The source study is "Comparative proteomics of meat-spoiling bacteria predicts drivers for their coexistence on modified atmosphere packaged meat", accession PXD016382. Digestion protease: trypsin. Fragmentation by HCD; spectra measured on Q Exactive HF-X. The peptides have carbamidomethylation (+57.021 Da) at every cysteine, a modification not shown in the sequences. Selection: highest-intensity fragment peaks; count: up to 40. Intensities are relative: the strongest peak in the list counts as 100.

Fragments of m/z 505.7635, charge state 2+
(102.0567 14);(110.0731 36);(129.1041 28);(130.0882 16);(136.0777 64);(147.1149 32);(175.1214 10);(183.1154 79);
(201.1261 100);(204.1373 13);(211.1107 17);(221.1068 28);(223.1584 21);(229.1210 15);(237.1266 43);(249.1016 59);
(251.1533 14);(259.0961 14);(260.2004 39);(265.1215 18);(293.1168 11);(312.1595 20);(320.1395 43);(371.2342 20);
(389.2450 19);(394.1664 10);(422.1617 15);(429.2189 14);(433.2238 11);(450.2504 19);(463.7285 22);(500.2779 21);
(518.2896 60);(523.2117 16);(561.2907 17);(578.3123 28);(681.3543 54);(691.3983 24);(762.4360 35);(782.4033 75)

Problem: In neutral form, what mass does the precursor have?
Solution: A neutral mass of 1009.512 Da follows from (m/z − 1.00728) × 2.

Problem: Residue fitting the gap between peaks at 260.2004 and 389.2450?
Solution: The residue matching the gap of 129.0446 is glutamate (E), residue mass 129.0426.

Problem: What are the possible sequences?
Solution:
1) EVTYEELK	99%

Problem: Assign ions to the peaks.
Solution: {"147.1149": "y1", "260.2004": "y2", "389.2450": "y3", "518.2896": "y4", "681.3543": "y5", "782.4033": "y6", "229.1210": "b2", "129.1041": "y1-H2O", "130.0882": "y1-NH3", "371.2342": "y3-H2O", "500.2779": "y4-H2O", "211.1107": "b2-H2O", "312.1595": "b3-H2O", "102.0567": "a1", "201.1261": "a2", "237.1266": "int. TY-CO", "259.0961": "int. EE", "265.1215": "int. TY", "293.1168": "int. YE", "394.1664": "int. TYE", "422.1617": "int. YEE", "523.2117": "int. TYEE", "136.0777": "imm. Y"}